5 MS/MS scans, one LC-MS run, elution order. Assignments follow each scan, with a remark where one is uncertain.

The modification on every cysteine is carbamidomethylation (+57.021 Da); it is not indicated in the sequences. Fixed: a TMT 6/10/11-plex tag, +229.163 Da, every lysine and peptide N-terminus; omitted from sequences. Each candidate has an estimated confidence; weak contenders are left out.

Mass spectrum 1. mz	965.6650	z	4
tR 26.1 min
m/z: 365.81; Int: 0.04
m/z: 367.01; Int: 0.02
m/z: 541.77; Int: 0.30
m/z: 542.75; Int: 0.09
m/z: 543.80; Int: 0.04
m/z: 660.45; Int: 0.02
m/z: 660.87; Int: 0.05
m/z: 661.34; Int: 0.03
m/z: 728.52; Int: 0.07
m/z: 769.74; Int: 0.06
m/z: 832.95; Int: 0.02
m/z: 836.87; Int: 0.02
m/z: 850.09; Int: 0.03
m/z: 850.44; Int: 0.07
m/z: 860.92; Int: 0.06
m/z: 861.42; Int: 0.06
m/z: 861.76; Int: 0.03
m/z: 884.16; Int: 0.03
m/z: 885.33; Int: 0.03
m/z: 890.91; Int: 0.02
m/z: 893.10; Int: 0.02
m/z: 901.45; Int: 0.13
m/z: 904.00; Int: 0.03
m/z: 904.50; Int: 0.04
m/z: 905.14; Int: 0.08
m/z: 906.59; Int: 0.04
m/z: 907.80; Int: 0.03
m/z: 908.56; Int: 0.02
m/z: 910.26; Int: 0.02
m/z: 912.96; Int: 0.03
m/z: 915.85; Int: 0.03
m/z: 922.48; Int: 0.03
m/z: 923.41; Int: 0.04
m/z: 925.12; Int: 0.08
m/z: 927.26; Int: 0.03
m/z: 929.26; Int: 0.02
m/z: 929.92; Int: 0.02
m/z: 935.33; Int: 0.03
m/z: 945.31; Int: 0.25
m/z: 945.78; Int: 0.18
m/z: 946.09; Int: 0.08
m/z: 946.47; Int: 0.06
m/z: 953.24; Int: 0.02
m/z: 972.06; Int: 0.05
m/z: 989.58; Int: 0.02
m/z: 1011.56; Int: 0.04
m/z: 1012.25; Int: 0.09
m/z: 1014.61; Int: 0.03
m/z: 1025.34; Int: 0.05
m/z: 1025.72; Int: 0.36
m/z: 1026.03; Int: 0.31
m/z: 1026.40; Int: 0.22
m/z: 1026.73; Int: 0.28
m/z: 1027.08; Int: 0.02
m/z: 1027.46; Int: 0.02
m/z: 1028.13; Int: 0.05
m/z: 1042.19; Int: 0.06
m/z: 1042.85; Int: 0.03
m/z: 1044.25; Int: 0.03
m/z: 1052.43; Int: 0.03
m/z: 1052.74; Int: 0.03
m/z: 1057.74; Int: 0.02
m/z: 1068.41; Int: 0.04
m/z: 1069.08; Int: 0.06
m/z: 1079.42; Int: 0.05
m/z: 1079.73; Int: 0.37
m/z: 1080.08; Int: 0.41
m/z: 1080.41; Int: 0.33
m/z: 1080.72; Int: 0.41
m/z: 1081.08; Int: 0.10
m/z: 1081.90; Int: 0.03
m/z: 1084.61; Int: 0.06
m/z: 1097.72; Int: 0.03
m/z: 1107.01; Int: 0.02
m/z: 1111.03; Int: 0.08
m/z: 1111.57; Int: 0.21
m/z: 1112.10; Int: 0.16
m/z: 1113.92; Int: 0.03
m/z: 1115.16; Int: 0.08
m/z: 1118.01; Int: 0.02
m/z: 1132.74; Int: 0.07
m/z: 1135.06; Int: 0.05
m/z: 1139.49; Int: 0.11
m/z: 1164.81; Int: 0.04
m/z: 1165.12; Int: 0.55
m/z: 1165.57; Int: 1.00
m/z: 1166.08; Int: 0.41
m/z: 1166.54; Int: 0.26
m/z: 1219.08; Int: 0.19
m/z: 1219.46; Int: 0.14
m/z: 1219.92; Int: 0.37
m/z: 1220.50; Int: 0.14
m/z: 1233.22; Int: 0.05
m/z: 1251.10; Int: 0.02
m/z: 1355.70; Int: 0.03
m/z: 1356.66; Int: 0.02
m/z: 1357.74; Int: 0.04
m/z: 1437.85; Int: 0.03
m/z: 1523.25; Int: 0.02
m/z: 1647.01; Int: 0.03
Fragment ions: none
Possible identities: unidentified

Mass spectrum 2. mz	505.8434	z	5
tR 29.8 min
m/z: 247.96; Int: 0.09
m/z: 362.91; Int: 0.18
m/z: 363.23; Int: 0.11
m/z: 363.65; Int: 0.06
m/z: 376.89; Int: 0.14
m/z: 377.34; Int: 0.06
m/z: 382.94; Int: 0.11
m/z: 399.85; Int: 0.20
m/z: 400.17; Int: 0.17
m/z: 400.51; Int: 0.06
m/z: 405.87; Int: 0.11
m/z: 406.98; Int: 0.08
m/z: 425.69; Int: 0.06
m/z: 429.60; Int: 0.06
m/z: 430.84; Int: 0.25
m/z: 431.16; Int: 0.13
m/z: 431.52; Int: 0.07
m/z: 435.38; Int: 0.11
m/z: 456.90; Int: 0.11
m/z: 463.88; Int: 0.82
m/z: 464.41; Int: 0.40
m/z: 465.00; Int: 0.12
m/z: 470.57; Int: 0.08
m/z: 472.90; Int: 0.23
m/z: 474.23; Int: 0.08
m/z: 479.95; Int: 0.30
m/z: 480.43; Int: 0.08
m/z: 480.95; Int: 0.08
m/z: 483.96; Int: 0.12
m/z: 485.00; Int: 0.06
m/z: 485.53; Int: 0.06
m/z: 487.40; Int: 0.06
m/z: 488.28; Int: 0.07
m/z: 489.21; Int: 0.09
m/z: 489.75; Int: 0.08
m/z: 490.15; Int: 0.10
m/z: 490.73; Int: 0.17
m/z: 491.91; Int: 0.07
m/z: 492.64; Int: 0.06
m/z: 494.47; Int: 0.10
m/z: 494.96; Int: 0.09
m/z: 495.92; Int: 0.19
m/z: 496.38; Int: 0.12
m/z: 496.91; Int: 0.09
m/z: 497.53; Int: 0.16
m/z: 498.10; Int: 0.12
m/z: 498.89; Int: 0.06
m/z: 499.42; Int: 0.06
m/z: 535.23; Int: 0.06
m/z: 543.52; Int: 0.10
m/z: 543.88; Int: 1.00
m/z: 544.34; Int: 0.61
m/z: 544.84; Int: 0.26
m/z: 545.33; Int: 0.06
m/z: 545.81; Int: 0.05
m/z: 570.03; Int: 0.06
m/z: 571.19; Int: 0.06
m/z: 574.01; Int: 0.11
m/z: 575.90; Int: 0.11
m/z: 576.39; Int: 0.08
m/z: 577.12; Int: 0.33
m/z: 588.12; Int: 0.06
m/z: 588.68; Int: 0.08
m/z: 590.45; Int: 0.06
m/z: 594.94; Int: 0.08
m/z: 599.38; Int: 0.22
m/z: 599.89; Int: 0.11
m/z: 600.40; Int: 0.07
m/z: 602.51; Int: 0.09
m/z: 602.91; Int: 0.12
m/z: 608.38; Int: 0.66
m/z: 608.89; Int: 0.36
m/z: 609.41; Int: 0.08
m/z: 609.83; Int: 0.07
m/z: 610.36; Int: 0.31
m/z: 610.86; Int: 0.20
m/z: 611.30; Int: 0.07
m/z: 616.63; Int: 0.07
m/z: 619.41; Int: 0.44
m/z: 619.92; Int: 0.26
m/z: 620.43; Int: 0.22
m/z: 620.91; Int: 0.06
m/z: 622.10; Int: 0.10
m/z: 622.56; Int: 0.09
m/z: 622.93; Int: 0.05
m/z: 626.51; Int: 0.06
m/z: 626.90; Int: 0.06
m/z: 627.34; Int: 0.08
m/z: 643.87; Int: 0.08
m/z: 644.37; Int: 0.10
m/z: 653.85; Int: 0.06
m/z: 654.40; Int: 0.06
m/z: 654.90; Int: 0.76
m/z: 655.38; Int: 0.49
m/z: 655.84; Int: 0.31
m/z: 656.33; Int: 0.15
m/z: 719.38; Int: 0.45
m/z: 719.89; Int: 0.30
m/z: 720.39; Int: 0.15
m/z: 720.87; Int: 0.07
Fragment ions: none
Possible identities: unknown

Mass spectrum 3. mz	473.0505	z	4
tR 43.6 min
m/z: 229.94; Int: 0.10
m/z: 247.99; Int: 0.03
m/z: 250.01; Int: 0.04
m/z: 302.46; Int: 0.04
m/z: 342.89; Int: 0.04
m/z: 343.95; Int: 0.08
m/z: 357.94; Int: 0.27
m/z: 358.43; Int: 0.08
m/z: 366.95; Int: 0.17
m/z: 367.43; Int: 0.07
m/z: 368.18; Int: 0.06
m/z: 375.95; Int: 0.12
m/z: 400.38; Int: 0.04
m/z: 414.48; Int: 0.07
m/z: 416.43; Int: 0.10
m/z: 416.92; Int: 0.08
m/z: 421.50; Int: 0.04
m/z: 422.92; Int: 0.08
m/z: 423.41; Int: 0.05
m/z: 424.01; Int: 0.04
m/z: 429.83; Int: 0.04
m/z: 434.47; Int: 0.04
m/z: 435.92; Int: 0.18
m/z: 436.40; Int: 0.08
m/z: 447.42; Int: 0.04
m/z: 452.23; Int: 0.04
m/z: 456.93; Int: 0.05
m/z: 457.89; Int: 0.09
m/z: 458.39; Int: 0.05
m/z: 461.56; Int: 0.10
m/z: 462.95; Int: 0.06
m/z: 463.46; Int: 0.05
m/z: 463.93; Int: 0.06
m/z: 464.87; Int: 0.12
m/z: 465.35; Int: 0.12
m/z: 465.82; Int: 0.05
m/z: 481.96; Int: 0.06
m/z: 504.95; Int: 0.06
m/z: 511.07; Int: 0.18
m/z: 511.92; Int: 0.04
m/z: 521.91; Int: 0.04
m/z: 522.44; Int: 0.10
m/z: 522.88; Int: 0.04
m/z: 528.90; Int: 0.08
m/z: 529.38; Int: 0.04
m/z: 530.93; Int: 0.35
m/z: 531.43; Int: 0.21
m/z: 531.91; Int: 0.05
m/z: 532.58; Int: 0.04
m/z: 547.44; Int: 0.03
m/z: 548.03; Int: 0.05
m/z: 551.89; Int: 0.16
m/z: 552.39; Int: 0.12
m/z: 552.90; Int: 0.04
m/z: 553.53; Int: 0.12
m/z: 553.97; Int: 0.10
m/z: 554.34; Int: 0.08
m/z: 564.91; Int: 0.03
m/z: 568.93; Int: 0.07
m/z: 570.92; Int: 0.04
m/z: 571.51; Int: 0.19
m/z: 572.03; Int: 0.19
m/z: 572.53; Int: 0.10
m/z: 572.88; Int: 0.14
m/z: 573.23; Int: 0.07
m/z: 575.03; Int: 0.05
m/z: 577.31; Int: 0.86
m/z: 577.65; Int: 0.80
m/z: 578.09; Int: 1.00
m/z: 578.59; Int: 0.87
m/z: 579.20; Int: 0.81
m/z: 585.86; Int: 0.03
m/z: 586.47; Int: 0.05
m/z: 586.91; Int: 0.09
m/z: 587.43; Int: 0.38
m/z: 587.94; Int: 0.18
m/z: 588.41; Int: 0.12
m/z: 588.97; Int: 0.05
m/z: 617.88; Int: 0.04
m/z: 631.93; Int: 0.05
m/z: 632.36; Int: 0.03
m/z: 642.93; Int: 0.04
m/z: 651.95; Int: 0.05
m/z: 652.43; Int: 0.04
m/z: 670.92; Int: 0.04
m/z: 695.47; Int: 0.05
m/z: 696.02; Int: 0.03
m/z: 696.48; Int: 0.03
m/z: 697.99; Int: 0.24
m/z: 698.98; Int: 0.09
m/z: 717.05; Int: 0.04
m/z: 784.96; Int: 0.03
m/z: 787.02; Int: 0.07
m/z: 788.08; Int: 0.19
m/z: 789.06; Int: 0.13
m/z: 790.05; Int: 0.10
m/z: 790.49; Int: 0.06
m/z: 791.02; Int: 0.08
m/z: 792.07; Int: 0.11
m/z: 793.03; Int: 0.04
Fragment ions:
y_3++	416.92
y_5++	531.43
y_6++	587.94
b_3	586.47
b_8++	578.59
Possible identities:
1. LRSEIDNVKK (50%)
2. another sequence or form (50%)

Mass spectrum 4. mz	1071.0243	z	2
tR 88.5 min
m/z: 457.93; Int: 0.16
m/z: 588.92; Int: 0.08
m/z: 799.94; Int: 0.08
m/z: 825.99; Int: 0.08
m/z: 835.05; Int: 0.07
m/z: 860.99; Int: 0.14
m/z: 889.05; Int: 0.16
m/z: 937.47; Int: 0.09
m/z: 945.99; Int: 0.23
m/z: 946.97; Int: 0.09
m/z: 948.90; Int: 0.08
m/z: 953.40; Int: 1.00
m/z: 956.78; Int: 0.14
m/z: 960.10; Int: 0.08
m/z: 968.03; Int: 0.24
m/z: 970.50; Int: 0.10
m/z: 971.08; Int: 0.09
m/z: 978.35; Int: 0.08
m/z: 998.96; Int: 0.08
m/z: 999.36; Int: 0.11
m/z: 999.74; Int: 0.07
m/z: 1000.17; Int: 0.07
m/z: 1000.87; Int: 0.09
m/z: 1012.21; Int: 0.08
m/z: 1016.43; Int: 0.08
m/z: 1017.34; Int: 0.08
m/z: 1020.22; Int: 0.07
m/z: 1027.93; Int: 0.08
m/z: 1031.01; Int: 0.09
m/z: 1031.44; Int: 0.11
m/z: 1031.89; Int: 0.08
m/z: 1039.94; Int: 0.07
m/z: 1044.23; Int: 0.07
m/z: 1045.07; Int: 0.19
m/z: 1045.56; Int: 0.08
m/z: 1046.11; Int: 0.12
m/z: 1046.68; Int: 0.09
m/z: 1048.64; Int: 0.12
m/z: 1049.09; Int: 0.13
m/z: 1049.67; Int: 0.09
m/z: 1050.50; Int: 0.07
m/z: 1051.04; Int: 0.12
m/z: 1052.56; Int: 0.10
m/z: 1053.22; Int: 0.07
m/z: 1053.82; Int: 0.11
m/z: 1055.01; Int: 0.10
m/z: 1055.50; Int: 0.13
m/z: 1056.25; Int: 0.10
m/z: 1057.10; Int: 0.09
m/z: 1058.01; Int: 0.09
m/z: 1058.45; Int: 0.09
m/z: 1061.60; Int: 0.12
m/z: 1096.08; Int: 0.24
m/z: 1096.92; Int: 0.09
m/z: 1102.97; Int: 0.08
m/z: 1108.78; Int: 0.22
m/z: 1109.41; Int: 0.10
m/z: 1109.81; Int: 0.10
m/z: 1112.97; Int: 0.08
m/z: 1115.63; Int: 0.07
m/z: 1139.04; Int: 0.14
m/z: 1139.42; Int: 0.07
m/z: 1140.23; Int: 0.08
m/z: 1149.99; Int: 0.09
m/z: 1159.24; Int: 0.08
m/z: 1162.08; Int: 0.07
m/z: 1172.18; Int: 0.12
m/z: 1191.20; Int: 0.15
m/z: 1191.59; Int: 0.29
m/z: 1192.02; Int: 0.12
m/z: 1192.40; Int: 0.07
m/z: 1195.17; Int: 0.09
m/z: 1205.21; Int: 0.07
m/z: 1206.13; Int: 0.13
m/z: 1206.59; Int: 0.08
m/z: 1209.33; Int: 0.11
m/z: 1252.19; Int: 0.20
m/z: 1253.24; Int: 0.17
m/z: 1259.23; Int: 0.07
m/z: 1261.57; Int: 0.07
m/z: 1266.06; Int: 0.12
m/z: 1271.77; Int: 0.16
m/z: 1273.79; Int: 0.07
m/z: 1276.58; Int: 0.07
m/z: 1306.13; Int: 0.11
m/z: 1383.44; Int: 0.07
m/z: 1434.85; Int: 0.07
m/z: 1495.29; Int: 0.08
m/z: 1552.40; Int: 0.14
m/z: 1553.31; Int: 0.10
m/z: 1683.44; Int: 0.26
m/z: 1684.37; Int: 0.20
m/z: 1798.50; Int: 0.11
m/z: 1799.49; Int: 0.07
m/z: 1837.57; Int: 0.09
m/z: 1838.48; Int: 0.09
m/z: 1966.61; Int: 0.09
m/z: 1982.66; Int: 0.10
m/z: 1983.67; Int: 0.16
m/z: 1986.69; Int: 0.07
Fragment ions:
y_7	835.05
y_10	1096.08
y_11	1195.17
y_12	1252.19
y_14	1495.29
y_15	1552.40
y_16	1683.44
y_17	1798.50
b_2	457.93
b_3	588.92
b_6	889.05
b_7	945.99
b_8	1045.07
b_10	1159.24
b_16	1837.57
b_17	1966.61
precursor-H2O++	1061.60
b_7 13C	946.97
y_10 13C	1096.92
y_12 13C	1253.24
y_15 13C	1553.31
y_16 13C	1684.37
y_17 13C	1799.49
b_16 13C	1838.48
Possible identities:
1. LDMGGWGVGGFGTMLEER (99%)
Intensity explained: 27%
Bonds covered: 11 of 17

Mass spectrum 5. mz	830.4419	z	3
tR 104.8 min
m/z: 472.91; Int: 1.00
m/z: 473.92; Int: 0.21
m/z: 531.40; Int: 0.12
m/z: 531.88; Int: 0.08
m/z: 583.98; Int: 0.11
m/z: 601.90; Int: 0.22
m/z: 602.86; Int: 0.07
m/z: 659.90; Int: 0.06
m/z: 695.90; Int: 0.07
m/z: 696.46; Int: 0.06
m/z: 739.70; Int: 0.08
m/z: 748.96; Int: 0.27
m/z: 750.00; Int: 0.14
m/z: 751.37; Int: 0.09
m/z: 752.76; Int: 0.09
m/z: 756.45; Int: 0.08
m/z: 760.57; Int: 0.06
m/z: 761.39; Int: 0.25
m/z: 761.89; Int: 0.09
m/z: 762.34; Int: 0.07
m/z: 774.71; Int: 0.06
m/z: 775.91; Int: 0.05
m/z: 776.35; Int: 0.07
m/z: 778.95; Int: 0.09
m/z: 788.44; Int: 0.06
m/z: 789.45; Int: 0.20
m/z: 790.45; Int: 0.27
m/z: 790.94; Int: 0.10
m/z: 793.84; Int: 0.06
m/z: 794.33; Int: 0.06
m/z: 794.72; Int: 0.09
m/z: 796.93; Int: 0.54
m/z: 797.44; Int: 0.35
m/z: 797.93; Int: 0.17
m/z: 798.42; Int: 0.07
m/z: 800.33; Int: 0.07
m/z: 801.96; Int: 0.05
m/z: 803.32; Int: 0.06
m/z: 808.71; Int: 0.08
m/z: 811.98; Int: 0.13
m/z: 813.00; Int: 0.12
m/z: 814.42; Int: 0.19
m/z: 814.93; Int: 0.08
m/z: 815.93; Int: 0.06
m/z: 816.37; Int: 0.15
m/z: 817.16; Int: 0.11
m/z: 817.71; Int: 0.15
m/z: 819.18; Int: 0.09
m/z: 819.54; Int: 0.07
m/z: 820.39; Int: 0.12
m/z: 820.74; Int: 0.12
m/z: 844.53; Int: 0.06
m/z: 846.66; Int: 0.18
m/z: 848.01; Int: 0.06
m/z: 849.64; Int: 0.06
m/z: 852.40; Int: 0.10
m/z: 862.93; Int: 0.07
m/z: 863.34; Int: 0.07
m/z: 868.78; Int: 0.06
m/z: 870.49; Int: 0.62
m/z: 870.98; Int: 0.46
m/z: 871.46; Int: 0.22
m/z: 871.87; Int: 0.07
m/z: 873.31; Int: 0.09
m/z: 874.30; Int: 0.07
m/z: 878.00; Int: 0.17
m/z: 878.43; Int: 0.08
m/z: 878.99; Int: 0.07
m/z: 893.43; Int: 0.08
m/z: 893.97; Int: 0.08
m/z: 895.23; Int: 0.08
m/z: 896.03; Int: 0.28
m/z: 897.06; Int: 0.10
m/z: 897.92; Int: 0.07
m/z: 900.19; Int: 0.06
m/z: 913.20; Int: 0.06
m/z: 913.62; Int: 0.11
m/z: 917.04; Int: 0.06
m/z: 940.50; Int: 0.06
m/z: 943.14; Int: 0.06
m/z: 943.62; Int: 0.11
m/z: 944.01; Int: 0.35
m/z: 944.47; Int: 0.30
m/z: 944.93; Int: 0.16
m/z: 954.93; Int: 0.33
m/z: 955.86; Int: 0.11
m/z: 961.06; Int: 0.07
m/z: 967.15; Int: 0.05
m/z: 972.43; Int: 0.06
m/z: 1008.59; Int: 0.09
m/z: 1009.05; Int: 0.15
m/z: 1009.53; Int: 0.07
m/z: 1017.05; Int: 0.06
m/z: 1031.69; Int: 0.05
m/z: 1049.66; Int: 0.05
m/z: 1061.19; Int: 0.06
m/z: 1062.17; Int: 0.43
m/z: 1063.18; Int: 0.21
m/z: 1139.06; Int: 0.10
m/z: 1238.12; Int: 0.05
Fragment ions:
y_2	472.91
y_3	601.90
y_4	748.96
y_5	896.03
y_6	967.15
b_5	778.95
b_6	878.00
b_8	1062.17
b_13++	796.93
b_14++	870.49
b_15++	944.01
b_16++	1008.59
y_3-H2O	583.98
y_2 13C	473.92
y_3 13C	602.86
y_4 13C	750.00
y_5 13C	897.06
b_8 13C	1063.18
Possible identities:
1. SDFTVVAIDVDMAFFEPK (95%)
Intensity explained: 37%
Bonds covered: 8 of 17

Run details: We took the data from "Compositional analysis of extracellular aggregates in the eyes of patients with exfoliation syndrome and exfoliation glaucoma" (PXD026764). Species: Homo sapiens. Lens capsule and aqueous humor from cataract surgery patients with exfoliation syndrome or exfoliation glaucoma were compared with cataract controls using TMT proteomics. The aim was to define the composition of exfoliation material and find biomarkers. Protease: trypsin. Instrument: Orbitrap Fusion; fragmentation: CID. MS2 resolution: low (0.5 m/z tolerance).